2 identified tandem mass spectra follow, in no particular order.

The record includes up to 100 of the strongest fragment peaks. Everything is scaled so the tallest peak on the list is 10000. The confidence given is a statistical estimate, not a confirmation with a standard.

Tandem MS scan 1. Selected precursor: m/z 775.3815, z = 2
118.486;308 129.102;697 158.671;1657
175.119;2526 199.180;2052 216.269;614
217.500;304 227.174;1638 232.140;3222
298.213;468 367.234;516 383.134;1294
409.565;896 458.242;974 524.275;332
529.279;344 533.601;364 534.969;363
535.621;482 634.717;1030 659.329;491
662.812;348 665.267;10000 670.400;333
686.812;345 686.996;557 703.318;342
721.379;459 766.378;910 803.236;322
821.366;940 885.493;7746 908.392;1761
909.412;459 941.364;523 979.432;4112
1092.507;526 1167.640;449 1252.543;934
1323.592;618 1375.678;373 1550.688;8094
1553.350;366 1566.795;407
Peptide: LLAC[Carbamidomethyl]IASRPGQC[Trioxidation]GR [high, 90%]
Theoretical neutral mass: 1548.7501 Da | Matched intensity: 65%
Peaks accounted for: y1 175.12, a2 199.18, b2 227.17, y2 232.14, b3 298.21, y3 383.13, b4 458.24, y6 665.27, precursor-H2O++ 766.38, y7 821.37, b8 885.49, y8 908.39, y9 979.43, y10 1092.51, b11 1167.64, y11 1252.54, y12 1323.59

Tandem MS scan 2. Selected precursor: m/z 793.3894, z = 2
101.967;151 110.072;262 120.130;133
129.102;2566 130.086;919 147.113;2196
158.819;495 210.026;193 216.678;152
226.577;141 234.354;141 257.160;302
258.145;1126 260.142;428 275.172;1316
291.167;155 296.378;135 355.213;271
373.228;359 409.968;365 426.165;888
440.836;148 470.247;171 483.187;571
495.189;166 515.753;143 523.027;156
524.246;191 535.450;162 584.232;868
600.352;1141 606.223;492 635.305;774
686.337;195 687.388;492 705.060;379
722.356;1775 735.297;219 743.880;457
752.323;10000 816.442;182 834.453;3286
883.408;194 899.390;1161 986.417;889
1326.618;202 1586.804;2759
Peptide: MKLNISFPATGC[Trioxidation]QK [high, 90%]
Theoretical neutral mass: 1584.7640 Da | Matched intensity: 74%
Peaks accounted for: y1-H2O 129.10, y1-NH3 130.09, y1 147.11, y2-H2O 257.16, y2-NH3 258.15, b2 260.14, y2 275.17, b3-H2O 355.21, b3 373.23, y3 426.17, b4-NH3 470.25, y4 483.19, y5 584.23, b5 600.35, b6 687.39, y7-NH3 735.30, y7 752.32, b7-H2O 816.44, b7 834.45, y8 899.39, y9 986.42, y12 1326.62

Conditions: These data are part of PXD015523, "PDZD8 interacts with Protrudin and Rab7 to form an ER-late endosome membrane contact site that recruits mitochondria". The specimen is from Homo sapiens. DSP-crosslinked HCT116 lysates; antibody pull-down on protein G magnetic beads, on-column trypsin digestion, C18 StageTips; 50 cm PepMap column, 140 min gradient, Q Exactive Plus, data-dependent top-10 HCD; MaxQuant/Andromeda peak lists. Proteins were proteolysed with trypsin. MS instrument: Q Exactive Plus. Where isotope peaks gave a fragment's charge, it was converted to its singly charged m/z.